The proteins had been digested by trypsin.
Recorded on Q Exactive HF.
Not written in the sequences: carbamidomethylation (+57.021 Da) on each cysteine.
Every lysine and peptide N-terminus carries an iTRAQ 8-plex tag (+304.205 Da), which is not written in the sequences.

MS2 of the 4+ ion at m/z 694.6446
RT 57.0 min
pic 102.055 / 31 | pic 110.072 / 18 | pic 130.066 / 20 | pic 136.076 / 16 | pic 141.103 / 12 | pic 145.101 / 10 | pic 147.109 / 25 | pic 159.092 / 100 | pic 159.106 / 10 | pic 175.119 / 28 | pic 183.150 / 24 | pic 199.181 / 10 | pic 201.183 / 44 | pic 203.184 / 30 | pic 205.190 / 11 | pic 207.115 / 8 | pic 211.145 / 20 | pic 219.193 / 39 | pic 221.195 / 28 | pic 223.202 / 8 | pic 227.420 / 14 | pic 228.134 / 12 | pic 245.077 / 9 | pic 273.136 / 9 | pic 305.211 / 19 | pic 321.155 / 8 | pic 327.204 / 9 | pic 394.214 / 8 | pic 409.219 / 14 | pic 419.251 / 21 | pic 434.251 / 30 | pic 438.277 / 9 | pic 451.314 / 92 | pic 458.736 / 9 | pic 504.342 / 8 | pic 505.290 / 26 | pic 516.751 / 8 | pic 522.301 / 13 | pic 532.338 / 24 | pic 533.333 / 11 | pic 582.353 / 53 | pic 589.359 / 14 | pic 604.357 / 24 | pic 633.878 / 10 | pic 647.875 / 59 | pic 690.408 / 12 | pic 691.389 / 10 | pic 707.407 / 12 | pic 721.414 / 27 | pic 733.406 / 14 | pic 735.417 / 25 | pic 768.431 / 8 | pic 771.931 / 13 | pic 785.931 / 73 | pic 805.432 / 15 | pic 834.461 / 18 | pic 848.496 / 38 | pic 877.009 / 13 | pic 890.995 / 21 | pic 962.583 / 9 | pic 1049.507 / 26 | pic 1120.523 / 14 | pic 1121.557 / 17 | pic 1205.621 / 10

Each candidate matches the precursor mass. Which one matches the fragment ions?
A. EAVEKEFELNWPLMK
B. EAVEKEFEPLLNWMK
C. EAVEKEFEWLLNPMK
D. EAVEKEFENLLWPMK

Answer: B (EAVEKEFEPLLNWMK).

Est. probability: 99%
Annotated peaks: imm(W) = 159.092, y_1+ = 451.314, b_8++ = 785.931, b_6++ = 647.875, y_2+ = 582.353, imm(E) = 102.055, b_1+ = 434.251, b_7++ = 721.414, b_2+ = 505.290, b_3+ = 604.357, b_10++ = 890.995, whole tag = 305.211, b_9++ = 834.461, b_4+ = 733.406, internal-EKE = 691.389, y_3+ = 768.431